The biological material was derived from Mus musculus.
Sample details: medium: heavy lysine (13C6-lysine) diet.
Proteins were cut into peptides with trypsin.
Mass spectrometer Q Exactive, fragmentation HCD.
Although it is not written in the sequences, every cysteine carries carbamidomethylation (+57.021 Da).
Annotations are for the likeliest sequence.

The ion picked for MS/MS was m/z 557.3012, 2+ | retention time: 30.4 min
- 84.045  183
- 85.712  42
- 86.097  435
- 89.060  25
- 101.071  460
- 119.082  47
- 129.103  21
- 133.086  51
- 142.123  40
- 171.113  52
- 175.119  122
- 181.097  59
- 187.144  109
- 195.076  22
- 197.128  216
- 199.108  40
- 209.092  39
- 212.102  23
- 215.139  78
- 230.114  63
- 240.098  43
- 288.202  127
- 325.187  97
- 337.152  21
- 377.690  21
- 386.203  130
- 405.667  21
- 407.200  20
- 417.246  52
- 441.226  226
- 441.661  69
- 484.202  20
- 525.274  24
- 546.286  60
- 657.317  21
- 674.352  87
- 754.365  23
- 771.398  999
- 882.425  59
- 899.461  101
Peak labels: 175.119 is y1, 288.202 is y2, 417.246 is y3, 546.286 is y4, 674.352 is y5, 771.398 is y6, 386.203 is y6++, 899.461 is y7, 215.139 is b2, 657.317 is y5-NH3, 754.365 is y6-NH3, 377.690 is y6-NH3++, 882.425 is y7-NH3, 441.226 is y7-H2O++, 197.128 is b2-H2O, 325.187 is b3-H2O, 187.144 is a2, 212.102 is int. TQ-H2O, 230.114 is int. TQ, 484.202 is int. PQEE, 84.045 is imm(E-H2O), 86.097 is imm(L/I), 101.071 is imm(Q)
Candidate: LTQPQEEIR (very high)
Molecular formula: C47H80N14O17
Mass error: +4.7 ppm
Share of listed intensity explained: 85%
Bonds covered: 7 of 8
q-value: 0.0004
From protein: Protein ELFN1 (Elfn1, Q8C8T7)
Precursor neutral mass: 1112.588 Da
Order taken from the database: L1-T2